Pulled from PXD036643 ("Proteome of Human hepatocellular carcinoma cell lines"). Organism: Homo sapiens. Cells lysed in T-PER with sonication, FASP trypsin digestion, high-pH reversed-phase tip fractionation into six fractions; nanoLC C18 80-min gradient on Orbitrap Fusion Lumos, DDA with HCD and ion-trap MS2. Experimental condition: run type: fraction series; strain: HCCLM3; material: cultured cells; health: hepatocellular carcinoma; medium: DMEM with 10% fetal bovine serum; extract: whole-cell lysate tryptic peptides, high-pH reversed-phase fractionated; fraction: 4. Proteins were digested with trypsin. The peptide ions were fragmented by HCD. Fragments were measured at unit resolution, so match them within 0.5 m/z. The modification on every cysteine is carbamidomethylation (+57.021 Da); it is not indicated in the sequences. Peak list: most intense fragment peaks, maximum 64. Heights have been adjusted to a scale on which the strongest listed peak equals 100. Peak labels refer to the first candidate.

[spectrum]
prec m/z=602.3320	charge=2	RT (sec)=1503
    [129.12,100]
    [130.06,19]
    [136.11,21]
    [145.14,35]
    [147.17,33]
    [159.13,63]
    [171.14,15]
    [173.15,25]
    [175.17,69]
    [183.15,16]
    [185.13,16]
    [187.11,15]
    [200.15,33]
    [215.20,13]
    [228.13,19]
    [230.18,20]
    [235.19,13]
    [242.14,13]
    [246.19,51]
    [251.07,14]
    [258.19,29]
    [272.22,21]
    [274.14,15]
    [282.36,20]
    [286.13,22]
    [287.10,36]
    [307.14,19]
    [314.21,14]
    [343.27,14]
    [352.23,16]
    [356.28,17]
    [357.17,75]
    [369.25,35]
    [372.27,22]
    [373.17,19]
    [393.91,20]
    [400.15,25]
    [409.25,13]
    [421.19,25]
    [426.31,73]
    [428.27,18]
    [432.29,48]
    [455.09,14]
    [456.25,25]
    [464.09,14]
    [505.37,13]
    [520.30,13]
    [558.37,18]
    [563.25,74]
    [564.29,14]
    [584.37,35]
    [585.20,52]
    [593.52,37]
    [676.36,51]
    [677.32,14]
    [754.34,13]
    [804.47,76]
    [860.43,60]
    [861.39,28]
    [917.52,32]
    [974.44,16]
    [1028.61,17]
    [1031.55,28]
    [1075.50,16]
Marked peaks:
ion	m/z
y1 +R	175.17
y2 +P	272.22
y3 +P	369.25
y4 +G	426.31
y5 +H	563.25
y5++	282.36
y6 +L	676.36
y7 +Q	804.47
y8 +I	917.52
y9 +N	1031.55
b2 +TA	173.15
b3 +N	287.10
b4 +I	400.15
y3-NH3	352.23
y4-NH3	409.25
a2	145.14
a4	372.27
prec-H2O++	593.52
y5 isotope	564.29
y6 isotope	677.32
Leading candidate: TANIQLHGPPR, 99%
PTMs: none | Molecular formula: C52H86N18O15 | Calculated mass: 1202.6520 Da | Precursor error: -2.1 ppm | Intensity explained: 39% | Bonds covered: 9 of 10 | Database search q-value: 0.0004 | Protein's organism: Homo sapiens | Precursor neutral mass: 1202.649 Da | Cleavage: one end was not made by the enzyme | Stretches of unproven order: T1-A2